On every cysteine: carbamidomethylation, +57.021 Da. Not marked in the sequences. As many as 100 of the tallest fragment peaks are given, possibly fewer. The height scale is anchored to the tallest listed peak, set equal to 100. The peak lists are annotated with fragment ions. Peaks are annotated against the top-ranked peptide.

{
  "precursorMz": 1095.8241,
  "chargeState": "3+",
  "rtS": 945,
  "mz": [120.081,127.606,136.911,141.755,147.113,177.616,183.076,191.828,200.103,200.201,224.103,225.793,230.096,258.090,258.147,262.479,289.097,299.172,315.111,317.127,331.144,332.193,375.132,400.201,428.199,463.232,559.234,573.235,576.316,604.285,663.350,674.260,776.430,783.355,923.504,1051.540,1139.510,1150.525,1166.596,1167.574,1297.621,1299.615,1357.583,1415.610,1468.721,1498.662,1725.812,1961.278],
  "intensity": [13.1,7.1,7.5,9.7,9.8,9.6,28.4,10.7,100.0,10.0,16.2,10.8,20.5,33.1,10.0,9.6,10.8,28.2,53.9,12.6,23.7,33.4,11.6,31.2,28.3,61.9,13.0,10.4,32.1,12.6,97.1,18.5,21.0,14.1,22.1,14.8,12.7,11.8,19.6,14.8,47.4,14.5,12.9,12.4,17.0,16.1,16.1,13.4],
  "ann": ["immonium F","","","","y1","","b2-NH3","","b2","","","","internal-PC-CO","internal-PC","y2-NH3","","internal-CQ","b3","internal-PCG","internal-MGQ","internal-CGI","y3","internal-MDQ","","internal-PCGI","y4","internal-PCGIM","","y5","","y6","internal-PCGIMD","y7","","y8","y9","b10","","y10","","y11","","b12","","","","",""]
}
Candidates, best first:
1. AQVCQQAEHSFAGM[Oxidation]PCGIMDQFISLMGQK (prob. 98%)
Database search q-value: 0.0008 | Order not shown by the fragments: A1-Q2, C4-S10, F11-A12, G13-I18, G27-Q28

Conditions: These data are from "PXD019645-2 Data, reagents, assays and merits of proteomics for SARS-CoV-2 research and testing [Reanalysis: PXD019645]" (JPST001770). Enzymatic digestion was performed using trypsin. MS/MS acquired on Orbitrap Fusion Lumos.